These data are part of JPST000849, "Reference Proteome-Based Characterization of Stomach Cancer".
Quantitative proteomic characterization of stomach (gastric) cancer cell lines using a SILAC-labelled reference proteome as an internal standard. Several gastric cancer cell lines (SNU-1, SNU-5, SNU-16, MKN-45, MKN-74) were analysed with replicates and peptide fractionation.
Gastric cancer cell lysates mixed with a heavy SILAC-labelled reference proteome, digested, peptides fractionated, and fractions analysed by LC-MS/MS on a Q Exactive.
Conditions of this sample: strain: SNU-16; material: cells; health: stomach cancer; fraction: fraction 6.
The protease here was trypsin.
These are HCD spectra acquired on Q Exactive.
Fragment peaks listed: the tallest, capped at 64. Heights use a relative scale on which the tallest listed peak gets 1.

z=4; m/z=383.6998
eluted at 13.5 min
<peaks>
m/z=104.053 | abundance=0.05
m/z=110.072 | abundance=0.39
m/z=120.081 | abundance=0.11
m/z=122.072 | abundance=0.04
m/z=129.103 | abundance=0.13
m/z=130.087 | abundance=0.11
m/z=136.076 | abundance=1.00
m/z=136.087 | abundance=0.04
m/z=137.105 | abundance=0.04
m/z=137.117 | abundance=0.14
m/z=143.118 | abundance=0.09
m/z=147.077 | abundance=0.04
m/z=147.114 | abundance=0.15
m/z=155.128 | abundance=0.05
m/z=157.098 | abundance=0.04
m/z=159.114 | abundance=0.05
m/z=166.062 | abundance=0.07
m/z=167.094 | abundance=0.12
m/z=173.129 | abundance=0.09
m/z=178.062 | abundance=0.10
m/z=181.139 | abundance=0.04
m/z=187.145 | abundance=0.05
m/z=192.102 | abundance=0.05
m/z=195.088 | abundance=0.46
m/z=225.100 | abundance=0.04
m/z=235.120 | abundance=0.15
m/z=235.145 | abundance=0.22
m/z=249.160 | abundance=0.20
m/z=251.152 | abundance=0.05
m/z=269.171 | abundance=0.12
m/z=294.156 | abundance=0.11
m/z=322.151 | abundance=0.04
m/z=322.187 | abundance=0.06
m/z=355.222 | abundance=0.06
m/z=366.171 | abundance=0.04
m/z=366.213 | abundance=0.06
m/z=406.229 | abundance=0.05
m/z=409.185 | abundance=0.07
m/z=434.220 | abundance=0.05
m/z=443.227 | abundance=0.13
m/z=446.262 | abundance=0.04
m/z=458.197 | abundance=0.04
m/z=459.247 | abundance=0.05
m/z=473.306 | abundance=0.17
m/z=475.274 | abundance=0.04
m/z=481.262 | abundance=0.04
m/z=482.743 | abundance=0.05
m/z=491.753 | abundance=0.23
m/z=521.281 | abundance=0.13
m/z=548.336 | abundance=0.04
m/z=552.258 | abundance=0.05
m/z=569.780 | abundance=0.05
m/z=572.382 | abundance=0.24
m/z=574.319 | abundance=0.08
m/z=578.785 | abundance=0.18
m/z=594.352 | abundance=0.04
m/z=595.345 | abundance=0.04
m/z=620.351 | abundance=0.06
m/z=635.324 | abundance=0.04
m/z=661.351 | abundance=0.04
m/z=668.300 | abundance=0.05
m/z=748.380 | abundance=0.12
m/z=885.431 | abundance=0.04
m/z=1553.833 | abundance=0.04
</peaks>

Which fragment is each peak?
110.072 imm. H
136.076 imm. Y
137.117 y1-H2O+
155.128 y1+
225.100 int(HS)
235.120 int(PH)
235.145 a2+
269.171 y2+
322.151 int(SPH)
406.229 y3+
409.185 int(SSPH)
434.220 y8-H2O++
443.227 y8++
482.743 y9-H2O++
491.753 y9++
569.780 y11-H2O++
574.319 y5+
578.785 y11++
635.324 y12++
661.351 y6+
748.380 y7+
885.431 y8+

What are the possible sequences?
VYISSPHSSPAHNK(+8.01), probability 0.99

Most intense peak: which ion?
m/z 136.076 is labelled imm. Y, which refers to the immonium ion of tyrosine.

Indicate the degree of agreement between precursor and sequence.
Expected m/z 383.6990; deviation +2.0 ppm.